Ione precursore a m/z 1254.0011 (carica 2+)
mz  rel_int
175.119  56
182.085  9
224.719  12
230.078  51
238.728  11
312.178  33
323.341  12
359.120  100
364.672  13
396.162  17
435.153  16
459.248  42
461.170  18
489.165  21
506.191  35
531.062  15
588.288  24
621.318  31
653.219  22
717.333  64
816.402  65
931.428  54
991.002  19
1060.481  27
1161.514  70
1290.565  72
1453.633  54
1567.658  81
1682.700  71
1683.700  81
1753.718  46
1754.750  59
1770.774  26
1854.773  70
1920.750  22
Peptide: DNEFM(+15.99)TADNYETEDVEEFHR 99%
Mods: oxidation on M5
Molecular formula: C105H147N27O43S
Calculated mass: 2505.9867 Da
Mass error: +0.4 ppm
Measured neutral mass: 2505.988 Da
Residues the ladder does not order: D1-N2
Annotated peaks:
175.119: y1
312.178: y2
459.248: y3
588.288: y4
717.333: y5
816.402: y6
931.428: y7
1060.481: y8
1161.514: y9
1290.565: y10
1453.633: y11
1567.658: y12
1682.700: y13
1753.718: y14
1854.773: y15
230.078: b2
359.120: b3
506.191: b4
653.219: b5
489.165: b4-NH3
396.162: FM(+15.99)T internal
435.153: M(+15.99)TAD internal
1683.700: y13 iso1

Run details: Proteins were subjected to digestion with trypsin. The fragments were produced by HCD.